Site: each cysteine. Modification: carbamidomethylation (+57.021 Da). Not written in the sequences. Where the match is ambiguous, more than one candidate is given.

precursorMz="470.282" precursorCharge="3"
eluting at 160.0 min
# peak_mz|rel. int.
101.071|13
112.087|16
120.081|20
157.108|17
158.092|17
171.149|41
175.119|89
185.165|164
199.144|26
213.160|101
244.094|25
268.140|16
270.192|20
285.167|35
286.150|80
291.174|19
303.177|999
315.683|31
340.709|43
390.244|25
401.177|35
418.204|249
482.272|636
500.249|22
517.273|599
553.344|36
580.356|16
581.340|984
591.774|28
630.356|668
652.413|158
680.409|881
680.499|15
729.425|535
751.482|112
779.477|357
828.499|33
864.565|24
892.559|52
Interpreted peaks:
175.119	y1
303.177	y2
418.204	y3
517.273	y4
630.356	y5
315.683	y5++
729.425	y6
828.499	y7
270.192	b2
482.272	b4
581.340	b5
291.174	b5++
680.409	b6
340.709	b6++
779.477	b7
390.244	b7++
892.559	b8
157.108	y1-H2O
158.092	y1-NH3
285.167	y2-H2O
286.150	y2-NH3
401.177	y3-NH3
500.249	y4-NH3
553.344	a5
652.413	a6
751.482	a7
864.565	a8
171.149	int(VV-CO)
185.165	int(VL-CO)
199.144	int(VV)
213.160	int(VL)
244.094	int(DQ)
101.071	Imm-Q
112.087	Imm-R-NH3
Leading candidate: RLPDVVVLVDQR (prob. 65%); RIPDVVVLVDQR (prob. 35%)
Leucine and isoleucine cannot be told apart here.
Neutral mass: 1407.824 Da

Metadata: Recorded for this sample: organism: Synechococcus; treatment: cyanophage infection. Proteins were cut into peptides with trypsin. Instrument and fragmentation method: Q Exactive, HCD.